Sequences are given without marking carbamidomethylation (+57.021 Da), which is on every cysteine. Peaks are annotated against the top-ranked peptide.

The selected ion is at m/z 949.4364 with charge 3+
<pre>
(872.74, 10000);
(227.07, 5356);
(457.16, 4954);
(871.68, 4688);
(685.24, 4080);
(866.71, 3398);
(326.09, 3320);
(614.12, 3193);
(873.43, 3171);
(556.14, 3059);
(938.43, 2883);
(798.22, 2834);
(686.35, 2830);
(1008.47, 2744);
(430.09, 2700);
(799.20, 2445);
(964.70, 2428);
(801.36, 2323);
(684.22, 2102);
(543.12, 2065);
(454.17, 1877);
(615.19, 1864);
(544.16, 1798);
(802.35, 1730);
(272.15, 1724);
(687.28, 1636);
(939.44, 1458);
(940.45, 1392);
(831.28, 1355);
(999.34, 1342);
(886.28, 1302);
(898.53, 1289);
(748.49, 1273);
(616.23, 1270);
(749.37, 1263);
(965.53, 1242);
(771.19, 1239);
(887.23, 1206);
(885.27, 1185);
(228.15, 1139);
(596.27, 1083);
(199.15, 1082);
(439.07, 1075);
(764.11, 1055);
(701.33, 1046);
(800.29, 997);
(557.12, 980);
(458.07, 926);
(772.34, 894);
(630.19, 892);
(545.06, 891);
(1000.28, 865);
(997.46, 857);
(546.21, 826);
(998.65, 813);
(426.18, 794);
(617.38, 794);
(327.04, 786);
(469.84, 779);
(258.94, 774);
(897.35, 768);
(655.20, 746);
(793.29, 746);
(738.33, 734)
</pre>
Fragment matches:
mz,ion
272.15,y2
439.07,b4-H2O
457.16,b4
458.07,b4 13C
556.14,b5
557.12,b5 13C
630.19,y5
684.22,b6
701.33,y6
802.35,y7
831.28,b7
871.68,y15++
872.74,y22+++
939.44,y8
1008.47,y17++
Peptide: DDPEVQFSWFVDDVEVHTAQTQ(+0.98)PR - 60%; else DDPEVQFSWFVDDVEVHTAQ(+0.98)TQPR - 40%
The doubt is over which residue is modified.

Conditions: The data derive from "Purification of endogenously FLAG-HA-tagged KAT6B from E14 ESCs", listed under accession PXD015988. The specimen is from Mus musculus. Experimental condition: strain: E14 embryonic stem cells; material: nuclear extract; genotype: endogenous N-terminal FLAG-HA-tagged Kat6b; treatment: FLAG affinity purification, bait KAT6B; extract: anti-FLAG pull-down eluate, in-gel trypsin digest. Protease: trypsin. Instrument and fragmentation method: Orbitrap Fusion Lumos, HCD. Fragment tolerance: 0.5 m/z.